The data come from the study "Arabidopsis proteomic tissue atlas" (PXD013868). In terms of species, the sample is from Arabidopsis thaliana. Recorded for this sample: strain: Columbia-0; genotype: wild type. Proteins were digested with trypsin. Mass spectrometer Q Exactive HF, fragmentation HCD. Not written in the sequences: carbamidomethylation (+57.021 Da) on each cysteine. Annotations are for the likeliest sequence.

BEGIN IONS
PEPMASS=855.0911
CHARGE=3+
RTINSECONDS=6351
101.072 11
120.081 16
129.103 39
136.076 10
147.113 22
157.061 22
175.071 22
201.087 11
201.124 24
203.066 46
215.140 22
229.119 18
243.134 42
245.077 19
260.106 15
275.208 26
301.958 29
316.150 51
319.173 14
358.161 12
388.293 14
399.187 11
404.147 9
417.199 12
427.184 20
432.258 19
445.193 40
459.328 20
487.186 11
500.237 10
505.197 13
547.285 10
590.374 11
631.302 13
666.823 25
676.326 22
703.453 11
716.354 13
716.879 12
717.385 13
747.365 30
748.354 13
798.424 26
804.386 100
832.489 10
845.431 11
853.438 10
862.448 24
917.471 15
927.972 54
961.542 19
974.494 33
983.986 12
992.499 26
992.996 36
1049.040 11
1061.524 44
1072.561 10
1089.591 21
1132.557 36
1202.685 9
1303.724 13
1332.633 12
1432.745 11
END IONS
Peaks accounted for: y3 +GSR = 319.17, y4 +L = 432.26, y5 +D = 547.29, y6 +E = 676.33, y7 +A = 747.37, y8 +G = 804.39, y9 +L = 917.47, y10 +G = 974.49, b9 = 1061.52, b10 +A = 1132.56, b11++ +E = 631.30, b12 +A = 1332.63, b12++ = 666.82, b13++ +V = 716.35, internal DLS = 316.15, internal EDL = 358.16
Match: DKLDLSM[+15.9949]LEAEAVASGLGAEDLGSR [secure]
Modified residues: oxidation on M7
Calculated monoisotopic mass: 2562.2483 Da
Explained intensity: 33%
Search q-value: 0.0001
Protein match: SART-1 family protein DOT2 (DOT2, Q9LFE0)
Taxon: Arabidopsis thaliana
Precursor neutral mass: 2562.251 Da
Stretches of unproven order: D1-E9, A14-S15, G23-R25